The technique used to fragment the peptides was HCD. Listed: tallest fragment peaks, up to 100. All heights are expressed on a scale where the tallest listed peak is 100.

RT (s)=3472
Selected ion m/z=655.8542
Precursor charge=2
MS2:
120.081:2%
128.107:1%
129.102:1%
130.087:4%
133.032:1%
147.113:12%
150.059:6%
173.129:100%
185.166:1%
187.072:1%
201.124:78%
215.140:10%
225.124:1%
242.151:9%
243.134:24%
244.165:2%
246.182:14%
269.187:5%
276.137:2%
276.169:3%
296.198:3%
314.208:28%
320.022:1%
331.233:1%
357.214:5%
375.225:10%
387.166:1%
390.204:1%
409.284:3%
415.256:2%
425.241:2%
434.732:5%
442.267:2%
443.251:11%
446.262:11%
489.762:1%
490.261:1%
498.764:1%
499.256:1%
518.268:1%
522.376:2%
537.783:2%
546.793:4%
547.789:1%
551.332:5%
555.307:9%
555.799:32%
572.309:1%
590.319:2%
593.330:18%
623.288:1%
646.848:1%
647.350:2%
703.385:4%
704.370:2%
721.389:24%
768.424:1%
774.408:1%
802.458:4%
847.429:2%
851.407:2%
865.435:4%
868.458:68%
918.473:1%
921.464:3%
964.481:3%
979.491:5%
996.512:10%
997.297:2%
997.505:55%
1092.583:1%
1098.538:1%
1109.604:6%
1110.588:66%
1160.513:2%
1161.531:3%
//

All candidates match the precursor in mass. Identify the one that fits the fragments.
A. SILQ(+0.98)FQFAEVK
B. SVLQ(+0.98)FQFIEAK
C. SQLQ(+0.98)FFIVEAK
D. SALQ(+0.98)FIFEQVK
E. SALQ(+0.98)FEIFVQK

Selected: A, SILQ(+0.98)FQFAEVK. Ion types: b and y; matched: 16 for A, 2 for B, 3 for C, 2 for D and 1 for E.

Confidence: secure, 99%
Labelled peaks:
120.081 → imm F
129.102 → y1-H2O
130.087 → y1-NH3
147.113 → y1
173.129 → a2
201.124 → b2
215.140 → int. LQ(+0.98)-CO
243.134 → int. LQ(+0.98)
246.182 → y2
276.137 → int. FQ
296.198 → b3-H2O
314.208 → b3
357.214 → y3-H2O
375.225 → y3
390.204 → int. LQ(+0.98)F
415.256 → a4
425.241 → b4-H2O
434.732 → y7²⁺
443.251 → b4
446.262 → y4
499.256 → y8²⁺
546.793 → y9-H2O²⁺
555.799 → y9²⁺
572.309 → b5-H2O
590.319 → b5
593.330 → y5
646.848 → precursor-H2O²⁺
647.350 → precursor-H2O²⁺+i
703.385 → y6-H2O
721.389 → y6
847.429 → b7-H2O
868.458 → y7
918.473 → b8-H2O
979.491 → y8-H2O
997.505 → y8
1092.583 → y9-H2O
1110.588 → y9